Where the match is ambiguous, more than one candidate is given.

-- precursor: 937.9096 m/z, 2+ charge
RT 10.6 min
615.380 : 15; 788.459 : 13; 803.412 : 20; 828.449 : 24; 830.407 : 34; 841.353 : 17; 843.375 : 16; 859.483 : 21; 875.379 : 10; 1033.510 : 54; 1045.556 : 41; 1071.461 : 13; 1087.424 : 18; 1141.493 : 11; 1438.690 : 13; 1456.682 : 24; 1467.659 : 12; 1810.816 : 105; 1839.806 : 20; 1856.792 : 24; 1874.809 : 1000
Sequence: LNDVEYHESIDEM(+15.99)KH (weak, 60%); else anything else (weak, 40%)
Assignments: 875.379 [y7], 1141.493 [y9]

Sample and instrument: Digestion: trypsin. MS/MS acquired on timsTOF Pro.